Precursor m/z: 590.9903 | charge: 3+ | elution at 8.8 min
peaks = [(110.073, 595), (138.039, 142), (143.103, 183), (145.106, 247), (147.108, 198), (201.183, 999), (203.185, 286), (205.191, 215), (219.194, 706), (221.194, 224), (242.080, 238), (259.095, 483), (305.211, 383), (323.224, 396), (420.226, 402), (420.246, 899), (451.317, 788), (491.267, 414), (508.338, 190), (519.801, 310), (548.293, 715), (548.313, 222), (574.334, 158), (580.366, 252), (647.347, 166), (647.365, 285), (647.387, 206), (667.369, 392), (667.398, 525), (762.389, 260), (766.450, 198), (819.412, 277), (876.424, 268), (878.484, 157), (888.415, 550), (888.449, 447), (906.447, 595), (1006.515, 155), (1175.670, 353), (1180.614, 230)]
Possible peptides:
1. (+304.21)-N(+0.98)AGVN(+0.98)GSVVSEK(+304.21), 99%
Chemical formula: C61[13C]14H127N19[15N]2O27; Theoretical neutral mass: 1769.9621 Da; Error: -7.3 ppm; Matched intensity: 44%; Bond coverage: 11 of 11; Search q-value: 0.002; Observed mass: 1769.949 Da; Stretches of unproven order: none
Assigned peaks:
ion	m/z
y1	451.32
y2	580.37
y3	667.40
y4	766.45
b1	420.25
b2	491.27
b3	548.29
b4	647.37
b5	762.39
b6	819.41
b7	906.45
y11-H2O(2+)	667.37
b7-H2O	888.45
whole tag	305.21

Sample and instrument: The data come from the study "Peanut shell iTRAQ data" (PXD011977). Species: Arachis hypogaea. The sample: run type: fraction series; material: shell; extract: high-pH reversed-phase peptide fraction; itraq channels: mixed treatment conditions. Enzyme: trypsin. MS/MS acquired on TripleTOF 5600.